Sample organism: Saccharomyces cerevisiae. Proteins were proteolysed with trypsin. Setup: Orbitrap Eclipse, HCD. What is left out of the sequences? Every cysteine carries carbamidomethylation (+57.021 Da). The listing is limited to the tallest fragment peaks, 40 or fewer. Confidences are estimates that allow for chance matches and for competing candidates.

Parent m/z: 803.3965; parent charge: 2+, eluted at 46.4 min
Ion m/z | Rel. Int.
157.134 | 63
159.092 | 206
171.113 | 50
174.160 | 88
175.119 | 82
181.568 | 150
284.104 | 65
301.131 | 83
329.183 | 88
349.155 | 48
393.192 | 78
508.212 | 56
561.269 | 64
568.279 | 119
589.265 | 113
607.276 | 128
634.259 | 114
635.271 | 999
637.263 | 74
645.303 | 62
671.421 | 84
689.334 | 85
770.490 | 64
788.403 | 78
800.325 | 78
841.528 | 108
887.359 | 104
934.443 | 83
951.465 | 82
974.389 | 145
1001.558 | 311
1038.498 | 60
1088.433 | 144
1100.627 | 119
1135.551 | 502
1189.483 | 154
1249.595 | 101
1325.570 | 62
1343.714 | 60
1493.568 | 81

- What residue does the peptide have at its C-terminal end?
  It is arginine (R).

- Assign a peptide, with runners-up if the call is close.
  GIWNPSYVNQGSQR
Est. probability: 0.99
Could also be: nothing close

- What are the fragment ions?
  159.092 (imm(W)) | 171.113 (b2) | 175.119 (y1) | 561.269 (internal PSYVN) | 689.334 (y6) | 788.403 (y7) | 934.443 (y8-NH3) | 951.465 (y8) | 1038.498 (y9) | 1135.551 (y10) | 1249.595 (y11)

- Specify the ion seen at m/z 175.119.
  m/z 175.119 = y1; the last residue (R), charge 1+.

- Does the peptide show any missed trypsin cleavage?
  There are none.

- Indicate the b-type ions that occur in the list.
  b2.